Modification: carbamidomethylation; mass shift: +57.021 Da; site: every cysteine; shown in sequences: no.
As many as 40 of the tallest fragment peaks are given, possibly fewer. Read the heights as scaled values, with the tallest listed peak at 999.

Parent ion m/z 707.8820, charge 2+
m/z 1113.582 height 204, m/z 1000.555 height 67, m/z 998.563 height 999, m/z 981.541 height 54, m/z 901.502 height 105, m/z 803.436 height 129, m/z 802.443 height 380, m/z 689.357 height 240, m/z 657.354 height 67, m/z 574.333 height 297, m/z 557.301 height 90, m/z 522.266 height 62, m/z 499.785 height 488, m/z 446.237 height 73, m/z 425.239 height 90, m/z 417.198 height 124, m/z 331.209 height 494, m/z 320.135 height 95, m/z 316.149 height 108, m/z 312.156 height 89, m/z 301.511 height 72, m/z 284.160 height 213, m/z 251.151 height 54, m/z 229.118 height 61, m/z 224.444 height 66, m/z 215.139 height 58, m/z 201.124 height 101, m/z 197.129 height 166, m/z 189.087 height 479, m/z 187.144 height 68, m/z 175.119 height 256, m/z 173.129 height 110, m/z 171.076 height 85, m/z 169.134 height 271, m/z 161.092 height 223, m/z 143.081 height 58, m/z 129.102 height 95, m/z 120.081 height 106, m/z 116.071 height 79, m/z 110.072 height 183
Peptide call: TSLDPVLDKDGVR
Probability correct: 99%
Alternative assignments: none
Chemical formula: C60H103N17O22 | Explained intensity: 83% | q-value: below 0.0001 | Neutral mass: 1413.749 Da | Residues the ladder does not order: G11-V12
Fragment annotation:
mz,ion
161.092,a2
169.134,int. PV-CO
171.076,b2-H2O
173.129,int. SL-CO
175.119,y1
189.087,b2
197.129,int. PV
201.124,int. SL
229.118,int. LD
284.160,b3-H2O
312.156,int. DPV
316.149,int. SLD
331.209,y3
417.198,b4
425.239,int. LDPV
446.237,y4
499.785,y9^2
557.301,y10^2
574.333,y5
657.354,y12^2
689.357,y6
802.443,y7
901.502,y8
981.541,y9-NH3
998.563,y9
1113.582,y10

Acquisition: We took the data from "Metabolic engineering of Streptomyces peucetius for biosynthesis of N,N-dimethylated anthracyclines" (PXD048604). The analysed material came from Streptomyces peucetius subsp. caesius. Biomass lysed in SDS buffer, chloroform-methanol precipitation, RapiGest, DTT/iodoacetamide, trypsin digestion, StageTip C18 desalting; nanoLC (HSS T3 C18) on Q Exactive HF, positive DDA, MaxQuant LFQ. Protease: trypsin. Spectra were recorded on Q Exactive HF using HCD fragmentation.